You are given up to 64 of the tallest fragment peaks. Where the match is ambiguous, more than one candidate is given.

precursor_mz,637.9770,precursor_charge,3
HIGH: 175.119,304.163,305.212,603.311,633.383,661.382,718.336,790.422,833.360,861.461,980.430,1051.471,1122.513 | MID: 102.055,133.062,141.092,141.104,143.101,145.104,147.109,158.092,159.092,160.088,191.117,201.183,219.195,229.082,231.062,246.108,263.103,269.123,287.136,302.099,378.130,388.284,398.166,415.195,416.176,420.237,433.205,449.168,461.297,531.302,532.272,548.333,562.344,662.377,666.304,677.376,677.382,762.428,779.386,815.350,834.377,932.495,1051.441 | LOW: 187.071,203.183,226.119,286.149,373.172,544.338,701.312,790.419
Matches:
  [+42.0106]-ADK[+304.2054]EAAFDDAVEER | 0.99
Mods: acetylation on the N-terminus and an iTRAQ 8-plex tag on K3
Precursor error: -3.8 ppm
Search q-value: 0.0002
Assignments: 175.119 [y_1+] | 304.163 [y_2+] | 433.205 [y_3+] | 532.272 [y_4+] | 603.311 [y_5+] | 718.336 [y_6+] | 833.360 [y_7+] | 980.430 [y_8+] | 1051.471 [y_9+] | 1122.513 [y_10+] | 229.082 [b_2+] | 661.382 [b_3+] | 790.422 [b_4+] | 861.461 [b_5+] | 932.495 [b_6+] | 158.092 [y_1-NH3+] | 286.149 [y_2-H2O+] | 287.136 [y_2-NH3+] | 415.195 [y_3-H2O+] | 416.176 [y_3-NH3+] | 701.312 [y_6-NH3+] | 815.350 [y_7-H2O+] | 633.383 [a_3+] | 762.428 [a_4+] | 187.071 [int DA] | 231.062 [int DD] | 263.103 [int FD] | 302.099 [int DDA] | 378.130 [int FDD] | 449.168 [int AFDD] | 548.333 [int DK[+304.2054]] | 677.376 [int DK[+304.2054]E] | 102.055 [imm. E] | 305.212 [cleaved tag]

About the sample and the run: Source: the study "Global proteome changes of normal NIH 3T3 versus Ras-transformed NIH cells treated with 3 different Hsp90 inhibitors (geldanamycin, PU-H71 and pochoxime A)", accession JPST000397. Sample species: Mus musculus. Conditions of this sample: material: cultured fibroblast cells; time: 24 h treatment; medium: DMEM with 10% fetal bovine serum; mixed in run: normal NIH-3T3 and Ras-transformed NIH-3T3 cells treated with vehicle (DMSO), geldanamycin, PU-H71 or pochoxime A. Protein digestion was performed with trypsin. Acquisition instrument: TripleTOF 5600.